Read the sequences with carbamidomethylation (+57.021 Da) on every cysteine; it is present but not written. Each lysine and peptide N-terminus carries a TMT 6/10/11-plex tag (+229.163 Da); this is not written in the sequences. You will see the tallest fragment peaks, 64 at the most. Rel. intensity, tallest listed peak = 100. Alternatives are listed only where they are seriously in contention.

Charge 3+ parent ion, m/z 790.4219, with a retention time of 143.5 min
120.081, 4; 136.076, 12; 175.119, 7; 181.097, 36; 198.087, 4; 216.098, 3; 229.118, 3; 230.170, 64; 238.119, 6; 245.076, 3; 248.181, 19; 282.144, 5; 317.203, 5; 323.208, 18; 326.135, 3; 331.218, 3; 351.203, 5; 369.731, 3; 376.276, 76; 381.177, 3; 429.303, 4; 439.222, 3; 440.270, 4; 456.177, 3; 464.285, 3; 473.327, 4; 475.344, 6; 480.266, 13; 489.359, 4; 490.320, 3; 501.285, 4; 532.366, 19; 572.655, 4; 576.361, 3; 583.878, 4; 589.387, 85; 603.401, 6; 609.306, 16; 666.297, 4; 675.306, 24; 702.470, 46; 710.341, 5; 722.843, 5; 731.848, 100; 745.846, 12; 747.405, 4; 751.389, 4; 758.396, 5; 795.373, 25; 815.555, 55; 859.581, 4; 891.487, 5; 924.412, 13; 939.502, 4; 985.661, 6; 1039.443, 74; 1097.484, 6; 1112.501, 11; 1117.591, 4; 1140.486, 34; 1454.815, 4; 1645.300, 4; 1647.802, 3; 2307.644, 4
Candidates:
* SYEGEEDTPM(+15.99)GLLLGGVK [likely, 80%]
* SYEGEEDTP(+15.99)MGLLLGGVK [long shot, 10%]
The doubt is over which residue is modified.
Organism: Homo sapiens
Annotation under the best match:
imm. Y: 136.076
cleaved tag: 230.170
ED internal: 245.076
b1: 317.203
y1: 376.276
y2: 475.344
b2: 480.266
y3: 532.366
y4: 589.387
b3: 609.306
y5: 702.470
b5: 795.373
y6: 815.555
b6: 924.412
y8: 985.661
b7: 1039.443
a8: 1112.501
b8: 1140.486

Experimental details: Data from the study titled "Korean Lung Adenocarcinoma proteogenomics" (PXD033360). The biological material was derived from Homo sapiens. The sample: material: lung tissue; clinical group: never-smoker lung adenocarcinoma without EGFR or ALK alteration; extract: tryptic peptides, high-pH reversed-phase fraction, global proteome; fraction: 15. Proteolysis was carried out with trypsin. Run on Q Exactive, fragmented with HCD.